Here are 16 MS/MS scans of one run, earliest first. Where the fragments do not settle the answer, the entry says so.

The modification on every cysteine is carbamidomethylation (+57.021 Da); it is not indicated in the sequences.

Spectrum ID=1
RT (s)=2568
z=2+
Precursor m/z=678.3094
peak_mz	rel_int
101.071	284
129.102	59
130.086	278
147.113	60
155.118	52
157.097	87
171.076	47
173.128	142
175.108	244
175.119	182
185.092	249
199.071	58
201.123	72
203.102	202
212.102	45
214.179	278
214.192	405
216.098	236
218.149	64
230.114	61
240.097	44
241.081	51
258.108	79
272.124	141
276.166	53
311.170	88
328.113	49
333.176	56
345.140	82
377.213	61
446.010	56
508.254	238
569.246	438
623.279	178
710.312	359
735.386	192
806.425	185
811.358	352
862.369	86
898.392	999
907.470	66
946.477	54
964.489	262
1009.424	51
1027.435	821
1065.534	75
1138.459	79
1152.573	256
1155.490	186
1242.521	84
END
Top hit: LSQESTSDMTSR(+14.02) - 55% / LSQESTSD(+14.02)MTSR - 5% / something unlisted - 40%
Localization is not certain.
Neutral mass: 1354.604 Da
Annotated peaks (best match):
y2: 276.166
y3: 377.213
y4: 508.254
y5: 623.279
y6: 710.312
y7: 811.358
y8: 898.392
y9: 1027.435
y10: 1155.490
y11: 1242.521
b2: 201.123
y9-H2O: 1009.424
y10-NH3: 1138.459
y10-H2O++: 569.246
b3-H2O: 311.170
a2: 173.128
internal-SQ: 216.098
internal-QE-CO: 230.114
internal-QE-H2O: 240.097
internal-QE: 258.108
internal-SQE: 345.140
imm Q: 101.071

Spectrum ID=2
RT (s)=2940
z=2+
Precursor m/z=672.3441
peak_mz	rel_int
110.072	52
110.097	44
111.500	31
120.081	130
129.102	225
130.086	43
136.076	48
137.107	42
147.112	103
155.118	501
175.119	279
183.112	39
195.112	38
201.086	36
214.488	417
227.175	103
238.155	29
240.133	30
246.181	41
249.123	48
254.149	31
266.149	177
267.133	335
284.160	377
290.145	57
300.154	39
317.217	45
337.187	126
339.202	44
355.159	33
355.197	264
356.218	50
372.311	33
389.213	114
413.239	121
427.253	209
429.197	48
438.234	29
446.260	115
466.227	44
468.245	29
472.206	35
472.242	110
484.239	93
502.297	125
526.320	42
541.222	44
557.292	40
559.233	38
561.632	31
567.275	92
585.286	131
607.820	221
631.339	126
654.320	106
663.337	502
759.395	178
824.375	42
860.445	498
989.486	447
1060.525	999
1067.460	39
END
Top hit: (+26.02)-EKAETQEIVDR - 70% / something unlisted - 30%
Neutral mass: 1342.674 Da
Annotated peaks:
y1: 175.119
y2: 290.145
y3: 389.213
y4: 502.297
y5: 631.339
y6: 759.395
y7: 860.445
y8: 989.486
y9: 1060.525
b2: 284.160
b3: 355.197
b4: 484.239
b5: 585.286
b2-H2O: 266.149
b2-NH3: 267.133
b3-H2O: 337.187
b4-H2O: 466.227
b5-H2O: 567.275
b7-H2O: 824.375
a5: 557.292
precursor-H2O++: 663.337
internal-AE: 201.086
internal-TQEI: 472.242

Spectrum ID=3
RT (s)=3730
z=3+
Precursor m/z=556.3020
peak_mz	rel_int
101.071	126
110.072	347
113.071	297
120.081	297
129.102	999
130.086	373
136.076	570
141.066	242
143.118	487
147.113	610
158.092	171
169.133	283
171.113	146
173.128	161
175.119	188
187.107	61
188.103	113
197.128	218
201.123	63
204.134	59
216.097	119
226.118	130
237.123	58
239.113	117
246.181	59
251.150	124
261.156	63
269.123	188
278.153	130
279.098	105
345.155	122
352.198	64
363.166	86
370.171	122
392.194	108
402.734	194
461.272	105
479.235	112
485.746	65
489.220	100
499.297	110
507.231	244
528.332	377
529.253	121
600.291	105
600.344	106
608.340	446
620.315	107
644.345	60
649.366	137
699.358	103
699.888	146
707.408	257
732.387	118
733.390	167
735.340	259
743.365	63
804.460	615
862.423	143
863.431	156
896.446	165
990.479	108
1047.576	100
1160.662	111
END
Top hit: (+26.02)-GGQTHLDKPVFNTVK - 90%
PTMs: an acetaldehyde adduct on the N-terminus | Error: +0.2 ppm | Neutral mass: 1665.884 Da
Annotated peaks:
y1: 147.113
y2: 246.181
y4: 461.272
y5: 608.340
y6: 707.408
y7: 804.460
y7++: 402.734
y9: 1047.576
y10: 1160.662
y11++: 649.366
y12++: 699.888
b2: 141.066
b3: 269.123
b4: 370.171
b5: 507.231
b6: 620.315
b7: 735.340
b8: 863.431
y1-H2O: 129.102
y1-NH3: 130.086
b5-H2O: 489.220
a2: 113.071
a5: 479.235
internal-PV-CO: 169.133
internal-TV-CO: 173.128
internal-NT-CO: 188.103
internal-PV: 197.128
internal-TV: 201.123
internal-NT: 216.097
internal-TH: 239.113
internal-HL: 251.150
internal-FNT-H2O: 345.155
internal-THL: 352.198
internal-FNT: 363.166
imm Q: 101.071
imm H: 110.072
imm F: 120.081

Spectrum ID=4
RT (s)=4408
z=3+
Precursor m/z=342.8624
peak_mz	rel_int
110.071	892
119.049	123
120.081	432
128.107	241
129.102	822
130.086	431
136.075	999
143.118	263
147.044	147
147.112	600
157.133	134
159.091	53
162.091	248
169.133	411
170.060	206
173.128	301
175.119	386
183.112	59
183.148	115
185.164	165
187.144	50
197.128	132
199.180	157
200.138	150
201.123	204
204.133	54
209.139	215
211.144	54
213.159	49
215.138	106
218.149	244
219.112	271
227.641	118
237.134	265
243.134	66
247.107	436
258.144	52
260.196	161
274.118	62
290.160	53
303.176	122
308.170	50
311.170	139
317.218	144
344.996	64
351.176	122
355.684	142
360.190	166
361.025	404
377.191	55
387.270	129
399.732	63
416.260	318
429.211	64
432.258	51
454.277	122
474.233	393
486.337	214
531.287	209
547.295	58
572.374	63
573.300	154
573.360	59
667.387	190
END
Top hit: (+26.02)-YGLNVHVAK - 80% / something unlisted - 20%
Neutral mass: 1025.565 Da
Annotated peaks:
y1: 147.112
y2: 218.149
y3: 317.218
y4: 454.277
y4++: 227.641
y6: 667.387
b2: 247.107
b3: 360.190
b4: 474.233
b5: 573.300
b6++: 355.684
y1-H2O: 129.102
y1-NH3: 130.086
y2-H2O: 200.138
y2-NH3: 201.123
a1: 162.091
a2: 219.112
internal-VH-CO: 209.139
internal-VH: 237.134
internal-HVA: 308.170
internal-NVH: 351.176
imm H: 110.071
imm Y: 136.075

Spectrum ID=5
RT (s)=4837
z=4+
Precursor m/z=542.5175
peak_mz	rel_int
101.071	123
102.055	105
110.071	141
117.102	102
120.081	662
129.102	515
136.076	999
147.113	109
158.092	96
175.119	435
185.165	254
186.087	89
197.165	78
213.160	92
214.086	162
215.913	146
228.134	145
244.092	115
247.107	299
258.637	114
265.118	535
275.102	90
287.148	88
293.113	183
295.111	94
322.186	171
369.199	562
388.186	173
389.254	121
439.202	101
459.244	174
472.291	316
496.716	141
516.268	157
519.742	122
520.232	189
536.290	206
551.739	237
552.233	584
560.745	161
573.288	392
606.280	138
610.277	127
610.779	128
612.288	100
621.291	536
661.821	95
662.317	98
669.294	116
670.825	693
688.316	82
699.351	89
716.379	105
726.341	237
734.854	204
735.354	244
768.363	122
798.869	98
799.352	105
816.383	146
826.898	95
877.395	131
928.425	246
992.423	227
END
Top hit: KLFM(+15.99)YQVGRPNEN(+0.98)GFGHR - 99%
PTMs: oxidation on M4 and deamidation on N13 | Error: -0.9 ppm | Neutral mass: 2166.041 Da
Annotated peaks:
y1: 175.119
y3: 369.199
y4: 516.268
y4++: 258.637
y5: 573.288
y5++: 287.148
y6: 688.316
y11++: 621.291
y12++: 670.825
y13++: 734.854
y14++: 816.383
b3: 389.254
b4: 536.290
b5: 699.351
y1-NH3: 158.092
y7-H2O: 799.352
y11-H2O++: 612.288
y12-H2O++: 661.821
y12-NH3++: 662.317
y13-NH3++: 726.341
b4-CH4SO: 472.291
internal-QV: 228.134
internal-NE: 244.092
internal-FM(+15.99): 295.111
imm Q: 101.071
imm E: 102.055
imm H: 110.071
imm F: 120.081
imm Y: 136.076
y13++ 13C: 735.354

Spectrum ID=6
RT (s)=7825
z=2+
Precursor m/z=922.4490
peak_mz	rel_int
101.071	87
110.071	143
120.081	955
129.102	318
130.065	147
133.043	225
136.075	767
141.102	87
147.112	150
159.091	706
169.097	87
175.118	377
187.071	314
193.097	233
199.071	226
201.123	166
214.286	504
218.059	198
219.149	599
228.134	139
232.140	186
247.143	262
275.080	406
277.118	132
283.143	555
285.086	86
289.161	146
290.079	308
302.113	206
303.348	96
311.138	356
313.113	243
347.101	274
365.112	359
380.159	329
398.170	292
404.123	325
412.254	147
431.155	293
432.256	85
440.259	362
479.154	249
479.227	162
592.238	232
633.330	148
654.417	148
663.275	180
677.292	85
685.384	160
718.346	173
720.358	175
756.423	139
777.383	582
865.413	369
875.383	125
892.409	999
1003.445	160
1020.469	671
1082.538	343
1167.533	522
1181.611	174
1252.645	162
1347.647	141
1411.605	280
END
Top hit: FYSATQKLE(+14.02)VALGGCEG - 25% / FYSATQK(+14.02)LEVALGGCEG - 15% / something unlisted - 60%
Localization is not certain.
Neutral mass: 1842.883 Da
Annotated peaks (best match):
y3: 365.112
y5: 479.154
y6: 592.238
y7: 663.275
b2: 311.138
b3: 398.170
b9: 1082.538
b10: 1181.611
b11: 1252.645
y2-H2O: 187.071
y3-H2O: 347.101
y4-H2O: 404.123
b3-H2O: 380.159
a2: 283.143
internal-LGG: 228.134
internal-GGC: 275.080
imm Q: 101.071
imm F: 120.081
imm C(cam): 133.043
imm Y: 136.075

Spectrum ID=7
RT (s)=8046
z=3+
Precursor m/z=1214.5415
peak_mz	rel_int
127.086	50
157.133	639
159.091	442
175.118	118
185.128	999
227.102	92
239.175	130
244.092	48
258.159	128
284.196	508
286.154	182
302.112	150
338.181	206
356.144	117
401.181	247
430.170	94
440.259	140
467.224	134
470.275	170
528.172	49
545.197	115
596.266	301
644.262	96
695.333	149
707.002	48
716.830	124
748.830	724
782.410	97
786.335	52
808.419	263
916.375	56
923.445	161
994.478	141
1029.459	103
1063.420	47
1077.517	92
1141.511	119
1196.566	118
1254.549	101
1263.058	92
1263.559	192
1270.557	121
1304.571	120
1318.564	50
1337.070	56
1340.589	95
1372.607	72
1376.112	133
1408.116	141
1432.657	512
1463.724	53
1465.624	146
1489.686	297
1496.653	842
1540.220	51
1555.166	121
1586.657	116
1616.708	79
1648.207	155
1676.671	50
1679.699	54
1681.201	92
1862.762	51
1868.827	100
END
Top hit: AIVWDQDAAM(+15.99)GSNYHVEEIPEDMVEISET(+27.99)YR - 40% / something unlisted - 60%
Neutral mass: 3640.603 Da
Annotated peaks:
y1: 175.118
y2: 338.181
y3: 467.224
y4: 596.266
y10: 1270.557
y12: 1496.653
y12++: 748.830
y21++: 1263.058
y27++: 1586.657
y28++: 1679.699
b2: 185.128
b3: 284.196
b4: 470.275
y21-NH3++: 1254.549
a2: 157.133
internal-PE: 227.102
internal-DQ: 244.092
internal-VW-CO: 258.159
internal-VW: 286.154
internal-WD: 302.112
internal-VWD: 401.181
internal-WDQ: 430.170
internal-WDQD: 545.197
imm W: 159.091
y21++ 13C: 1263.559

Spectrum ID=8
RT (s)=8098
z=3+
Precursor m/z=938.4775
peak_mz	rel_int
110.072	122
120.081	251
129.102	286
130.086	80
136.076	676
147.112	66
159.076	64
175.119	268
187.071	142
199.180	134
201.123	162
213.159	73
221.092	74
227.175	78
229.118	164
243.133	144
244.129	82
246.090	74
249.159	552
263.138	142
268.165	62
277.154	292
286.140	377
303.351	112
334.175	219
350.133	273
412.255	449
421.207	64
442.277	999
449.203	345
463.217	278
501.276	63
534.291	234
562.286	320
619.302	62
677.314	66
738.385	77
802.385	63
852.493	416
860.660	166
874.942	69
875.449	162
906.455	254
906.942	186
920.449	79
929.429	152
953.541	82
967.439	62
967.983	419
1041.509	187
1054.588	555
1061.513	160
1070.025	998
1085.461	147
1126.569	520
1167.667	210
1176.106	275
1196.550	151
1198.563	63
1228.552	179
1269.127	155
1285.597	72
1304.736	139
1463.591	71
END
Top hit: unidentified
Neutral mass: 2812.411 Da

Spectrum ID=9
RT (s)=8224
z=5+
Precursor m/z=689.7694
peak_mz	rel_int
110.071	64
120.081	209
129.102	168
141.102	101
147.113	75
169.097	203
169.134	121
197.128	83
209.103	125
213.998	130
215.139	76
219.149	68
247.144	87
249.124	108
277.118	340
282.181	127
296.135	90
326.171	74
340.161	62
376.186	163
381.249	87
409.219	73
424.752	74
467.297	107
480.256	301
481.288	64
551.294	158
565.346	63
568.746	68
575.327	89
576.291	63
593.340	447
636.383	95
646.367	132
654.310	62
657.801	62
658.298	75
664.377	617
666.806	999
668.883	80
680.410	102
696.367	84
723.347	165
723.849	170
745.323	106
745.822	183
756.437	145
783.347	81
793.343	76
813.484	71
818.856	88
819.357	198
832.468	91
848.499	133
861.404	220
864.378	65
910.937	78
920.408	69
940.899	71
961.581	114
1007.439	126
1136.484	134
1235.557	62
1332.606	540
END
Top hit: unidentified
Neutral mass: 3443.811 Da

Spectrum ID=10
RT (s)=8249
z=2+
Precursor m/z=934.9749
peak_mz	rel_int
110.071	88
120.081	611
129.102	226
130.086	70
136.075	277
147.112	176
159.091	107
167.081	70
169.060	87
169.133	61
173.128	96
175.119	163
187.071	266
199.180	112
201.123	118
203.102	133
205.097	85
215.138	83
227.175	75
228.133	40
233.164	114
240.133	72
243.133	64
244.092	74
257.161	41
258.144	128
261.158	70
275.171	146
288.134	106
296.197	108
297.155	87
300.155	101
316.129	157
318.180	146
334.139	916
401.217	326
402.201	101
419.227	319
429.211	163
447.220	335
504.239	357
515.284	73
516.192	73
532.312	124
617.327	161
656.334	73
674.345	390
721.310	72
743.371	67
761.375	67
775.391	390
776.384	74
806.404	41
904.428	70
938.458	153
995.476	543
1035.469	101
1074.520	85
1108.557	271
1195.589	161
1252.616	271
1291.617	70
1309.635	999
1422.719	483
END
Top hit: not identified
Neutral mass: 1867.935 Da

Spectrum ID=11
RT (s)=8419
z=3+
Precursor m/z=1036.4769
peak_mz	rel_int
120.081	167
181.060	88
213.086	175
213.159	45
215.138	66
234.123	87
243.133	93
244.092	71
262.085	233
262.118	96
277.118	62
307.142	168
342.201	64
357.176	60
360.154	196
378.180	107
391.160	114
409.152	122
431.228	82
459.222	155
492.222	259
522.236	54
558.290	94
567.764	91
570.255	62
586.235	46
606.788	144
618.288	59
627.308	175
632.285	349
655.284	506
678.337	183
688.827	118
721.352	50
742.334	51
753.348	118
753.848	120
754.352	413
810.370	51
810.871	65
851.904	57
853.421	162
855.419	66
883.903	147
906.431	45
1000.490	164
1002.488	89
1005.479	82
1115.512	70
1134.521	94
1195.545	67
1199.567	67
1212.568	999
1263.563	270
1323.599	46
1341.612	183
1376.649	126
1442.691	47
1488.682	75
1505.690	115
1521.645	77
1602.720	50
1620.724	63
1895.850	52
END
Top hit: unknown
Neutral mass: 3106.409 Da

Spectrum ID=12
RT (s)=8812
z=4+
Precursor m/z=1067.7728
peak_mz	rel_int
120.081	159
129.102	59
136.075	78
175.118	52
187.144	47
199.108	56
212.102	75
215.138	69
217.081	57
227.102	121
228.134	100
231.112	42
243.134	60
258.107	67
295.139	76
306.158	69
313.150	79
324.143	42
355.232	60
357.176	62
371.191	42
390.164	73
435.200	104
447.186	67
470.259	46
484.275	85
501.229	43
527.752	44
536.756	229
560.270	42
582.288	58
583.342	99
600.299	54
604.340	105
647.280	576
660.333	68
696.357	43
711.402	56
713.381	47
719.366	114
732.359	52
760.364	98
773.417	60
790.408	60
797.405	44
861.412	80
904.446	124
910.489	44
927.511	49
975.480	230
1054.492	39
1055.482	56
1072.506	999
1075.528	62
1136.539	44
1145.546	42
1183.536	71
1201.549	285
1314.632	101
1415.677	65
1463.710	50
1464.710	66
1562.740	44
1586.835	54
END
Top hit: LNTGDVITLKPYDGVIECNGEVVSEFTIEPNTLPDEMR isolated at M+3 - 50% / LNTGDVITLKPYDGVIECN(+0.98)GEVVSEFTIEPNTLPDEMR isolated at M+2 - 40%
The 1 Da shift has two readings: isotope or deamidation.
Neutral mass: 4267.062 Da (M+3 peak)
Annotated peaks (best match):
y1: 175.118
y2: 306.158
y3: 435.200
y5: 647.280
y5++: 324.143
y6: 760.364
y7: 861.412
y9: 1072.506
y9++: 536.756
y10: 1201.549
y11: 1314.632
y12: 1415.677
y13: 1562.740
b2: 228.134
b5: 501.229
b6: 600.299
b7: 713.381
b9: 927.511
b15: 1586.835
y9-H2O: 1054.492
y9-NH3: 1055.482
y9-H2O++: 527.752
y10-H2O: 1183.536
b6-H2O: 582.288
b7-NH3: 696.357
b8-NH3: 797.405
b9-NH3: 910.489
b21-NH3++: 1136.539
internal-IT-CO: 187.144
internal-EP-CO: 199.108
internal-PN: 212.102
internal-IT: 215.138
internal-SE: 217.081
internal-EP: 227.102
internal-IE: 243.134
internal-PNT-H2O: 295.139
internal-PNT: 313.150
imm F: 120.081
imm Y: 136.075

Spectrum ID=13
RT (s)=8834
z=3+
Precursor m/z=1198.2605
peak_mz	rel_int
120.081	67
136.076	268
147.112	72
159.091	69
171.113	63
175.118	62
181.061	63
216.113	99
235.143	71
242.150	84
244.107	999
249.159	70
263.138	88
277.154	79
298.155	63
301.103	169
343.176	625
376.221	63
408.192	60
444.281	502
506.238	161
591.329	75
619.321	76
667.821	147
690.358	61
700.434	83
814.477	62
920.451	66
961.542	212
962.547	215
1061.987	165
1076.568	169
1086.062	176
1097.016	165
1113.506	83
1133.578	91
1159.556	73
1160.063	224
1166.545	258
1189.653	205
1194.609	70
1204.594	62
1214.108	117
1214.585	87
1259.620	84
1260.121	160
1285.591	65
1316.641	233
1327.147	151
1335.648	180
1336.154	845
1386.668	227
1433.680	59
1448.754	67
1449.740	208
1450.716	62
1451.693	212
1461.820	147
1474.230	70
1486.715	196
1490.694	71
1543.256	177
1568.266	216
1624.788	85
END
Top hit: GWVYLEATPFYAESGGQ(+0.98)TGDTGILDFNGAKPTVK isolated at M+2 - 85% / something unlisted - 15%
PTMs: deamidation on Q17 | Neutral mass: 3591.760 Da (M+2 peak)
Annotated peaks:
y1: 147.112
y4: 444.281
y7: 700.434
y8: 814.477
y9: 961.542
y10: 1076.568
y11: 1189.653
y26++: 1336.154
y27++: 1386.668
y29++: 1486.715
y30++: 1543.256
y31++: 1624.788
b2: 244.107
b3: 343.176
b4: 506.238
b5: 619.321
b8: 920.451
y26-H2O++: 1327.147
a2: 216.113
a5: 591.329
internal-GI: 171.113
internal-VY-CO: 235.143
internal-YL-CO: 249.159
internal-VY: 263.138
internal-YL: 277.154
internal-VYL: 376.221
internal-PFY: 408.192
imm F: 120.081
imm Y: 136.076
imm W: 159.091
y9 13C: 962.547

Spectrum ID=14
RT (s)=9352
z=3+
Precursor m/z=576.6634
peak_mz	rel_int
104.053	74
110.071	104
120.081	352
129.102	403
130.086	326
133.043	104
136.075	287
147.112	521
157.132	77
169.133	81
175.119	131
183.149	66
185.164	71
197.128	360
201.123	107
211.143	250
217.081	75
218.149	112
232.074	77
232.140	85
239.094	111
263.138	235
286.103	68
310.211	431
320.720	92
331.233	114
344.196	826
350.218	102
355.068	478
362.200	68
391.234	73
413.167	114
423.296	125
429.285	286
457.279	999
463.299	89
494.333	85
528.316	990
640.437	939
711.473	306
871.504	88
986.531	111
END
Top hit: (+26.02)-IGFIALTDCAPLVIAK - 90%
PTMs: an acetaldehyde adduct on the N-terminus | Error: -0.5 ppm | Neutral mass: 1726.968 Da
Annotated peaks:
y1: 147.112
y2: 218.149
y3: 331.233
y6: 640.437
y6++: 320.720
y7: 711.473
y8: 871.504
y9: 986.531
b2: 197.128
b3: 344.196
b4: 457.279
b5: 528.316
y1-H2O: 129.102
y1-NH3: 130.086
y2-NH3: 201.123
a2: 169.133
a4: 429.285
internal-PL-CO: 183.149
internal-PL: 211.143
internal-TD: 217.081
internal-CA: 232.074
internal-PLV: 310.211
internal-PLVI: 423.296
internal-PLVIA: 494.333
imm F: 120.081
imm C(cam): 133.043

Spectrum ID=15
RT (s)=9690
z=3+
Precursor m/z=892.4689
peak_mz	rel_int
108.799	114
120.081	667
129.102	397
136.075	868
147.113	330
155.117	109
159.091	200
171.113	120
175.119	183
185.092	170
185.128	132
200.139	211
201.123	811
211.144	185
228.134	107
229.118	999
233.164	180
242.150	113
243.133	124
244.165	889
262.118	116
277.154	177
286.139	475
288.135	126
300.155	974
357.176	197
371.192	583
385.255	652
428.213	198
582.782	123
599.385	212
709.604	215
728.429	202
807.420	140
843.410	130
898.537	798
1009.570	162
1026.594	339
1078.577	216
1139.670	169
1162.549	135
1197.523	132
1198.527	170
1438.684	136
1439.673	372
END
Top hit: DLGATPAPFN(+0.98)SWLYIQGIETLPLR isolated at M+2 - 85% / something unlisted - 15%
PTMs: deamidation on N10 | Neutral mass: 2674.385 Da (M+2 peak)
Annotated peaks:
y1: 175.119
y3: 385.255
y5: 599.385
y6: 728.429
y8: 898.537
y9: 1026.594
y10: 1139.670
b2: 229.118
b3: 286.139
b4: 357.176
y9-NH3: 1009.570
a2: 201.123
internal-LG: 171.113
internal-LP: 211.144
internal-IQ: 242.150
internal-IE: 243.133
internal-LY: 277.154
internal-GIE: 300.155
internal-QGIE: 428.213
imm F: 120.081
imm Y: 136.075
imm W: 159.091

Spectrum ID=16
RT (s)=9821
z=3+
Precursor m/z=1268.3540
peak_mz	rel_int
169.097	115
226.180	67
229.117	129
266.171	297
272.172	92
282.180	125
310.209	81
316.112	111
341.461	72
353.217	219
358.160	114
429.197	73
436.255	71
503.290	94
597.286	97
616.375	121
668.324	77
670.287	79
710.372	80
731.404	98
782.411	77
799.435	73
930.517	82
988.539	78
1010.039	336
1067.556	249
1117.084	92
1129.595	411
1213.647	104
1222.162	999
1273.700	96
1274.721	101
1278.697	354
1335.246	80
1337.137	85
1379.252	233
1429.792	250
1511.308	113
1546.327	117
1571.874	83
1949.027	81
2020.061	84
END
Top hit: IDEAPALATYSLLPIVN(+0.98)AFTQAAGVSVVEKDISLAGR isolated at M+2 - 60% / IDEAPALATYSLLPIVNAFTQ(+0.98)AAGVSVVEKDISLAGR isolated at M+2 - 30%
Neutral mass: 3802.040 Da (M+2 peak)
Annotated peaks (best match):
y5: 503.290
y6: 616.375
y7: 731.404
y9: 988.539
y12: 1273.700
y14: 1429.792
y16: 1571.874
y20++: 1010.039
y21++: 1067.556
y22++: 1117.084
y24++: 1222.162
y25++: 1278.697
y26++: 1335.246
y30++: 1546.327
b2: 229.117
b3: 358.160
b4: 429.197
b6: 597.286
b7: 710.372
y24-NH3++: 1213.647
internal-AP: 169.097
internal-PAL: 282.180
internal-PIV: 310.209
internal-DEA: 316.112
internal-APAL: 353.217

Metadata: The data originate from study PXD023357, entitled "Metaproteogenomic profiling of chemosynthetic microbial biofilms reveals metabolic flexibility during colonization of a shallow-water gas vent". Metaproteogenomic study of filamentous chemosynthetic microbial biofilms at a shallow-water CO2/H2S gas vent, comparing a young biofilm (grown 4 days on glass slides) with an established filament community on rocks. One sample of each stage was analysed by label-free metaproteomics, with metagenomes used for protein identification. Sample details: organism: microbial mat metagenome (Epsilon- and Gammaproteobacteria); material: filamentous microbial biofilm; setting: shallow-water marine gas vent, about 3 m depth; extract: total protein, Laemmli buffer and urea, in-gel trypsin digest; method: label-free nanoLC-MS/MS, C18, Q Exactive HF, data-dependent acquisition. Proteolytic enzyme: trypsin.